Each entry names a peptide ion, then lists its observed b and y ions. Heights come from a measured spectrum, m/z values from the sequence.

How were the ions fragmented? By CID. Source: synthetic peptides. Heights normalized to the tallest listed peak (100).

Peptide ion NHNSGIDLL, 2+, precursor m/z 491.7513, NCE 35
```text
(227.096 1) b4++
(245.186 9) y2
(252.109 1) b2
(255.606 1) b5++
(312.148 1) b6++
(360.213 16) y3
(366.152 1) b3
(369.662 10) b7++
(426.204 100) b8++
(434.730 1) y8++
(453.184 2) b4
(510.206 2) b5
(530.318 1) y5
(617.350 1) y6
(623.290 33) b6
(731.393 1) y7
(738.317 39) b7
(851.401 37) b8
(868.452 1) y8
```

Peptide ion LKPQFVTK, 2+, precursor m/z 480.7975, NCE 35
```text
(147.113 1) y1
(234.152 1) b4++
(242.186 22) b2
(247.652 1) y4++
(248.160 1) y2
(307.687 1) b5++
(311.682 1) y5++
(339.239 1) b3
(347.229 1) y3
(357.221 1) b6++
(360.208 4) y6++
(407.745 1) b7++
(424.255 4) y7++
(467.298 1) b4
(494.297 1) y4
(614.366 1) b5
(622.356 1) y5
(713.434 1) b6
(719.409 100) y6
(814.482 1) b7
(847.504 1) y7
```

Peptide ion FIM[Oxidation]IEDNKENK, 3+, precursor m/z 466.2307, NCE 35
```text
(131.081 1) y2++
(147.113 1) y1
(195.603 1) y3++
(259.650 1) y4++
(261.156 16) y2
(261.160 16) b2
(316.672 23) y5++
(374.185 3) y6++
(390.198 3) y3
(408.195 6) b3
(438.707 7) y7++
(495.249 12) y8++
(504.247 1) b8++
(518.293 1) y4
(521.279 2) b4
(568.766 100) y9++
(568.768 100) b9++
(625.308 22) y10++
(625.790 22) b10++
(632.336 2) y5
(650.322 2) b5
(747.363 2) y6
(765.349 5) b6
(876.406 4) y7
(879.392 1) b7
(989.490 1) y8
(1007.487 1) b8
(1136.525 1) y9
(1136.529 1) b9
```